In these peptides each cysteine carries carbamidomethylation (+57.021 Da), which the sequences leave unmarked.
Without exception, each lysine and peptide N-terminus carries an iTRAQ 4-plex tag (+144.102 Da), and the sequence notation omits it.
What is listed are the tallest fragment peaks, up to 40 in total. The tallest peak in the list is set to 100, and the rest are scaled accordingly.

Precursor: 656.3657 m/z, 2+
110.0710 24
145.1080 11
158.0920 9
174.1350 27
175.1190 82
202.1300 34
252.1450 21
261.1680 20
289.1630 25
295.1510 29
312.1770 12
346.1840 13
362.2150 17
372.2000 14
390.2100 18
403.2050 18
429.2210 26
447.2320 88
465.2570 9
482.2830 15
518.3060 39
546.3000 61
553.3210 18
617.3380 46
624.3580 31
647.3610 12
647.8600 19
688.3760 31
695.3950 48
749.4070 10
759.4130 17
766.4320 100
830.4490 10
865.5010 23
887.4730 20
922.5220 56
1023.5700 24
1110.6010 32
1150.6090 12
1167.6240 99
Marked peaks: y1 +R (175.1190) | y2 +H (312.1770) | y4 +GL (482.2830) | y5 +A (553.3210) | y6 +A (624.3580) | y7 +A (695.3950) | y8 +A (766.4320) | y9 +V (865.5010) | y10 +G (922.5220) | y11 +T (1023.5700) | y12 +S (1110.6010) | b1 +G (202.1300) | b2 +S (289.1630) | b3 +T (390.2100) | b4 +G (447.2320) | b5 +V (546.3000) | b6 +A (617.3380) | b7 +A (688.3760) | b8 +A (759.4130) | b9 +A (830.4490) | b10 +G (887.4730) | y1-NH3 (158.0920) | y2-NH3 (295.1510) | y4-NH3 (465.2570) | y8-NH3 (749.4070) | b3-H2O (372.2000) | b4-H2O (429.2210) | a1 (174.1350) | a2 (261.1680) | a3 (362.2150) | a5 (518.3060) | prec-H2O++ (647.3610) | imm(H) (110.0710) | cleaved tag (145.1080)
Matches: {"GSTGVAAAAGLHR": "confident"}
Calculated mass: 1310.7177 Da | Precursor mass error: -0.6 ppm | Explained intensity: 85% | Bond coverage: 12 of 12 | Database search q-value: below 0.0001 | Protein match: Alpha-N-acetylglucosaminidase (Naglu, O88325) | Location: 77-89 | Taxon: Mus musculus | Neutral mass: 1310.717 Da

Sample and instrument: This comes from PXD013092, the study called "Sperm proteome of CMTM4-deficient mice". The sample was sourced from Mus musculus. Protein cleavage by trypsin. The measurements were made on Q Exactive.